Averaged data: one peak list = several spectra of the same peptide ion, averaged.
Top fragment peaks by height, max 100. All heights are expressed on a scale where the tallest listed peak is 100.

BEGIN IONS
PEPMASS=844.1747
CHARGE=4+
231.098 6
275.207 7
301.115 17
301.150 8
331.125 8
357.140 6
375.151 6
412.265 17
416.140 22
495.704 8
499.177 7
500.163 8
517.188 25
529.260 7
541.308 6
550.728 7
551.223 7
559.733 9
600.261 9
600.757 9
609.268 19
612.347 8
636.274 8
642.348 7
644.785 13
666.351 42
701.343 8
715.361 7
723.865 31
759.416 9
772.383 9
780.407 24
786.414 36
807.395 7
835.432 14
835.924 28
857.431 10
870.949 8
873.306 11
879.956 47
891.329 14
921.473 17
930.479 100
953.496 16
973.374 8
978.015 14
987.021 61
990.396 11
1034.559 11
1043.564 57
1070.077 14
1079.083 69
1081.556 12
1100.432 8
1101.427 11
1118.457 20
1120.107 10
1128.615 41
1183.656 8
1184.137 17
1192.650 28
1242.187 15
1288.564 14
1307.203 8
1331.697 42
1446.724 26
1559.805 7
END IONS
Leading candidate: DANDTGSTEVQVALLTAQIN(+0.98)HLQGHFAEHKK (almost certain)
Formula: C145H229N43O50
Explained intensity: 80%
Bond coverage: 21 of 30
Peaks accounted for:
| m/z | ion |
|---|---|
| 231.10 | int TE |
| 275.21 | y2 |
| 301.12 | b3 |
| 301.15 | int TAQ |
| 331.13 | int NDT |
| 375.15 | int GSTE |
| 412.27 | y3 |
| 416.14 | b4 |
| 499.18 | b5-H2O |
| 500.16 | b5-NH3 |
| 517.19 | b5 |
| 541.31 | y4 |
| 612.35 | y5 |
| 666.35 | y11++ |
| 723.87 | y12++ |
| 759.42 | y6 |
| 780.41 | y13++ |
| 835.43 | y14-H2O++ |
| 835.92 | y14-NH3++ |
| 870.95 | y15-H2O++ |
| 879.96 | y15++ |
| 891.33 | b9 |
| 930.48 | y16++ |
| 953.50 | y8 |
| 973.37 | b10-NH3 |
| 978.02 | y17-H2O++ |
| 987.02 | y17++ |
| 990.40 | b10 |
| 1034.56 | y18-H2O++ |
| 1043.56 | y18++ |
| 1070.08 | y19-H2O++ |
| 1079.08 | y19++ |
| 1081.56 | y9 |
| 1101.43 | b11-NH3 |
| 1118.46 | b11 |
| 1120.11 | y20-NH3++ |
| 1128.62 | y20++ |
| 1184.14 | y21-NH3++ |
| 1192.65 | y21++ |
| 1242.19 | y22++ |
| 1288.56 | b13 |
| 1331.70 | y11 |
| 1446.72 | y12 |
| 1559.81 | y13 |

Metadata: Sample organism: Escherichia coli. Tandem mass spectra were obtained by HCD.